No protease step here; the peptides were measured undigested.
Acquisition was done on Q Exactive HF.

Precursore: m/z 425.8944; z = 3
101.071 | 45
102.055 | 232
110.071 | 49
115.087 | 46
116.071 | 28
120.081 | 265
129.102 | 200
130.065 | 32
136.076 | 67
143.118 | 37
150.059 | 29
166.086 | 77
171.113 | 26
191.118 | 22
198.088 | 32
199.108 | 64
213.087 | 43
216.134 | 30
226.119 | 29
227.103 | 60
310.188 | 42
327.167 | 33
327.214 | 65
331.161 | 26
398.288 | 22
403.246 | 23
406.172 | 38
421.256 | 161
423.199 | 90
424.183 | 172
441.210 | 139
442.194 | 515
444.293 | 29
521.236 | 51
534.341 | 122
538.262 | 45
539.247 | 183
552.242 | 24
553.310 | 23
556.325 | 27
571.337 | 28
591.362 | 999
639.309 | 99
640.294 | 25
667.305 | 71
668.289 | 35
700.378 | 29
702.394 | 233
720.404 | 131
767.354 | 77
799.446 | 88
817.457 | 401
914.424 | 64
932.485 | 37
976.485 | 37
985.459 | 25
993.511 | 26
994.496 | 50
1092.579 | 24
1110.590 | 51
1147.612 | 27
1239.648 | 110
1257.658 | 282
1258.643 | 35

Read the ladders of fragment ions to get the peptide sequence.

The precursor ion at m/z 425.8944 carries charge 3+, so its neutral mass is 1274.661 Da.

y series | from C-terminus | start H2O + H+ (19.018):
y1 166.086: +147.068 = F
y3 421.256: +255.170 = a gap that could be R + V
y4 534.341: +113.085 = L/I
y5 591.362: +57.021 = G
y6 720.404: +129.042 = E
y7 817.457: +97.053 = P
y8 932.485: +115.028 = D
y10 1147.612: +215.127 = a gap that could be K + S
Beyond the last y ion, up to the whole peptide (MH+): 128.06 = Q

Result: Q[gap 215.127]DPEGL[gap 255.170]F, incomplete where a mass is shown. Any L could be I.

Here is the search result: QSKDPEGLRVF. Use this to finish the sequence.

215.127: SK, 215.127 by calculation
255.170: RV, 255.170 by calculation
Its calculated mass is 1274.662 Da, and the precursor gives 1274.661.

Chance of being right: 99%
Marked peaks: y1 (166.09), y3 (421.26), y4 (534.34), y5 (591.36), y6 (720.40), y7 (817.46), y8 (932.49), y10 (1147.61), b10 (1110.59), y3-H2O (403.25), y6-H2O (702.39), y7-H2O (799.45), b2-H2O (198.09), b3-NH3 (327.17), b4-H2O (441.21), b4-NH3 (442.19), b5-H2O (538.26), b5-NH3 (539.25), b6-H2O (667.31), b6-NH3 (668.29), b9-H2O (993.51), b9-NH3 (994.50), b10-H2O (1092.58), a1 (101.07), int. GL-CO (143.12), int. GL (171.11), int. PE-CO (199.11), int. DP (213.09), int. SK (216.13), int. PE (227.10), int. GLR (327.21), int. SKD (331.16), int. PEGLR (553.31), imm E (102.06), imm F (120.08)